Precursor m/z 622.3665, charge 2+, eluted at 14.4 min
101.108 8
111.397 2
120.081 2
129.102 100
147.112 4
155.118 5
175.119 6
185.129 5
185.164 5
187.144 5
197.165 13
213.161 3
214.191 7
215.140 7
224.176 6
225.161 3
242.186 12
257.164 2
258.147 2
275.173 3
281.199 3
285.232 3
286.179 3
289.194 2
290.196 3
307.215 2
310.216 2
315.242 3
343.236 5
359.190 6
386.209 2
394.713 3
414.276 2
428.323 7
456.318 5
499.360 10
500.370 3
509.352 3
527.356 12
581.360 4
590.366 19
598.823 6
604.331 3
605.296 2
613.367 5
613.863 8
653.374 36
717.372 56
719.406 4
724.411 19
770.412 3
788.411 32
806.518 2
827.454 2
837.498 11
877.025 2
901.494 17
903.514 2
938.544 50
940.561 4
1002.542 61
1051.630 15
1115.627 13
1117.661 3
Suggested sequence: KITLAPM[Oxidation]QAVR - 0.99
Modified residues: oxidation on M7; Molecular formula: C54H98N16O15S; Mass error: +5.3 ppm; Matched intensity: 67%; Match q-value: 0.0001; Taxon: Methanococcus maripaludis; Residues whose order the peaks leave open: P6-V10
Assigned peaks:
101.108 8 a1
111.397 2 ?
120.081 2 ?
129.102 100 ?
147.112 4 ?
155.118 5 ?
175.119 6 y1
185.129 5 int LA
185.164 5 ?
187.144 5 int IT-CO
197.165 13 ?
213.161 3 ?
214.191 7 a2
215.140 7 int IT
224.176 6 b2-H2O
225.161 3 b2-NH3
242.186 12 b2
257.164 2 y2-NH3
258.147 2 ?
275.173 3 ?
281.199 3 ?
285.232 3 ?
286.179 3 int TLA
289.194 2 ?
290.196 3 ?
307.215 2 ?
310.216 2 ?
315.242 3 a3
343.236 5 b3
359.190 6 y6(2+)
386.209 2 ?
394.713 3 y7(2+)
414.276 2 ?
428.323 7 a4
456.318 5 b4
499.360 10 a5
500.370 3 ?
509.352 3 ?
527.356 12 b5
581.360 4 ?
590.366 19 precursor-CH4SO(2+)
598.823 6 ?
604.331 3 ?
605.296 2 ?
613.367 5 ?
613.863 8 ?
653.374 36 y6-CH4SO
717.372 56 y6
719.406 4 ?
724.411 19 y7-CH4SO
770.412 3 ?
788.411 32 y7
806.518 2 ?
827.454 2 ?
837.498 11 y8-CH4SO
877.025 2 ?
901.494 17 y8
903.514 2 ?
938.544 50 y9-CH4SO
940.561 4 ?
1002.542 61 y9
1051.630 15 y10-CH4SO
1115.627 13 y10
1117.661 3 ?

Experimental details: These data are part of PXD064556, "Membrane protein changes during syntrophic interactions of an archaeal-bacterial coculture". The study's record names Nitratidesulfovibrio vulgaris str. Hildenborough and Methanococcus maripaludis S2. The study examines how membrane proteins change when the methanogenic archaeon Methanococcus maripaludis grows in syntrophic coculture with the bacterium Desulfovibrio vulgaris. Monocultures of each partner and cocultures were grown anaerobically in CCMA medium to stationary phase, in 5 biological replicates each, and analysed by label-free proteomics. Recorded for this sample: treatment: monoculture; material: whole cells; medium: CCMA medium, anaerobic, 37 °C; time: stationary phase. Proteins were cut into peptides with trypsin. For these measurements the instrument was Orbitrap Exploris 480 and fragmentation was done by HCD.